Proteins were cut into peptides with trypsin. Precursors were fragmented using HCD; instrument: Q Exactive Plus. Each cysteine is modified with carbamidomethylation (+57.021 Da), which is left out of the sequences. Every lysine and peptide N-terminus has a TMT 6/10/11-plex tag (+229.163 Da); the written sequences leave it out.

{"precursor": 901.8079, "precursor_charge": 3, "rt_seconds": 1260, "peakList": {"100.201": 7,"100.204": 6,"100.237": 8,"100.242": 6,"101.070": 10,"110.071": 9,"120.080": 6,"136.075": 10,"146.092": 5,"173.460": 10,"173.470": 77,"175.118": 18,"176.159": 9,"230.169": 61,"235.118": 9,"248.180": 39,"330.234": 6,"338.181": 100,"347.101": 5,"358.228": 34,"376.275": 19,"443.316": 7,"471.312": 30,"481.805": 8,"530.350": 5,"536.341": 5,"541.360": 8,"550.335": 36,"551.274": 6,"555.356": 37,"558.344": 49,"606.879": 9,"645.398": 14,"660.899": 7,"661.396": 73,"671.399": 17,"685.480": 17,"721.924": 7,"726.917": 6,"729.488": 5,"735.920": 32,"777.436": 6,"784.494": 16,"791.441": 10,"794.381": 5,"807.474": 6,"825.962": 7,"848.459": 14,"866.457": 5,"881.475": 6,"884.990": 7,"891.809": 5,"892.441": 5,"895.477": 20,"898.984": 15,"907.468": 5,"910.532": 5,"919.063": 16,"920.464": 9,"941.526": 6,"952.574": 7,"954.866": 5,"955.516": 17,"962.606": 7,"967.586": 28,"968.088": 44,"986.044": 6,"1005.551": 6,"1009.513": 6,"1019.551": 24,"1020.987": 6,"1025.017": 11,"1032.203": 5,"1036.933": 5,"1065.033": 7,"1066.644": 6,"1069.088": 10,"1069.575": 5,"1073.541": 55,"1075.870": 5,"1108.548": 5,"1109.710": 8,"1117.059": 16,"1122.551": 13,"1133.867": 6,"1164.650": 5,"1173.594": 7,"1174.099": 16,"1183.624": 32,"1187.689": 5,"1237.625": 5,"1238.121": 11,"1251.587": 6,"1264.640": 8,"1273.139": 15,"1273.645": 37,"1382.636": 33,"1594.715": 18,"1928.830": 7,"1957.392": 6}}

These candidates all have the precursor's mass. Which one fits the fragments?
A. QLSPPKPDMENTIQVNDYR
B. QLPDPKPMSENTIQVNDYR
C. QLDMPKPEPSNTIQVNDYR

Candidate A. Matched b and y ions by option: 26 for A, 18 for B and 16 for C.

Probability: 99%
Fragment annotation: 101.070 [imm(Q)], 136.075 [imm(Y)], 175.118 [y1], 230.169 [intact tag], 330.234 [a1], 338.181 [y2], 358.228 [b1], 443.316 [a2], 471.312 [b2], 530.350 [a3], 555.356 [b6^2], 558.344 [b3], 661.396 [b8^2], 726.917 [b9^2], 791.441 [b10^2], 794.381 [y6], 848.459 [b11^2], 898.984 [b12^2], 907.468 [y7], 955.516 [b13^2], 1019.551 [b14^2], 1025.017 [y15^2], 1065.033 [y16-17^2], 1069.088 [b15^2], 1073.541 [y16^2], 1108.548 [y17-17^2], 1109.710 [b6], 1117.059 [y17^2], 1122.551 [y9], 1173.594 [y18^2], 1174.099 [y18^2 isotope], 1183.624 [b17^2], 1251.587 [y10], 1382.636 [y11], 1594.715 [y13]